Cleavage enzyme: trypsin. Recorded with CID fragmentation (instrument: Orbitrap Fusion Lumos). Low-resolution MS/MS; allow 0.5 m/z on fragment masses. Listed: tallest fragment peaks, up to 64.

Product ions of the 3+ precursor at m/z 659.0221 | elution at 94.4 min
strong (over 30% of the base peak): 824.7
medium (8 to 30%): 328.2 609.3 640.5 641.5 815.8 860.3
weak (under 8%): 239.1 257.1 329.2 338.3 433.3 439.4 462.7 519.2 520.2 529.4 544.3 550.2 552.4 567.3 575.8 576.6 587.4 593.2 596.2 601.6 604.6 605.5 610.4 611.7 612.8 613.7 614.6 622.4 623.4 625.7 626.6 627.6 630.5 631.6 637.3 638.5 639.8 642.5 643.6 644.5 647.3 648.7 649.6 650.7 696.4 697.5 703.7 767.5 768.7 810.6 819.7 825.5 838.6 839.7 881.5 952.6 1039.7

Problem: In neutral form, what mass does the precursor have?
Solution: 1974.044 Da, where the mass equals 3 times (m/z − 1.00728).

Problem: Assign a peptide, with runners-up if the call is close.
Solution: (ac)-TLAPAAADSLAIAASGLTYR
Certainty: almost certain

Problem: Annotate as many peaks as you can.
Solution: 328.2 = b3, 338.3 = y2, 439.4 = y3, 552.4 = y4, 567.3 = b6, 609.3 = y5, 610.4 = y5 M+1, 640.5 = b14++, 767.5 = y7, 768.7 = y7 M+1, 815.8 = y17-H2O++, 824.7 = y17++, 838.6 = y8, 839.7 = y8 M+1, 860.3 = y18++

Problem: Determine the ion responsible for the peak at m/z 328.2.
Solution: m/z 328.2 is identified as b3, representing the first 3 residues (TLA), charge 1+.

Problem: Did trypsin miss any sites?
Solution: Missed sites: 0.

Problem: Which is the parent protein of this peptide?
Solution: PDZ/DHR/GLGF (Synpcc7942_1394, Q31NE5), residues 2 to 21.